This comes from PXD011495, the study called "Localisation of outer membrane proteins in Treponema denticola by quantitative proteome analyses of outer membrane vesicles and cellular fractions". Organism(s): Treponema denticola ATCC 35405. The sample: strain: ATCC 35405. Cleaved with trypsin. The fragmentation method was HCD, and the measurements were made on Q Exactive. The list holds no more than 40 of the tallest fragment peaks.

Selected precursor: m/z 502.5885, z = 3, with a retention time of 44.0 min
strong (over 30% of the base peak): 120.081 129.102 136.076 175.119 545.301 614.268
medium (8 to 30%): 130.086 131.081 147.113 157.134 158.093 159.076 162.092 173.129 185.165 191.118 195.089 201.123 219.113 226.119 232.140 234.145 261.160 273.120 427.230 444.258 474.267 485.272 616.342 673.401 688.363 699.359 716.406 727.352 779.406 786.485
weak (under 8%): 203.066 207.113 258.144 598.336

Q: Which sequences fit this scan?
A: HGFTGNIYATPATR (very high)

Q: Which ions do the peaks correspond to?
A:
- 120.081: imm F
- 131.081: int. TG-CO
- 136.076: imm Y
- 158.093: y1-NH3
- 159.076: int. TG
- 175.119: y1
- 195.089: b2
- 273.120: int. TGN
- 427.230: y4-NH3
- 444.258: y4
- 545.301: y5
- 598.336: y6-H2O
- 614.268: b6
- 616.342: y6
- 699.359: a7
- 727.352: b7
- 779.406: y7

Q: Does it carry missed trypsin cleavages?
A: No, none.

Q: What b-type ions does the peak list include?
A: b2, b6 and b7.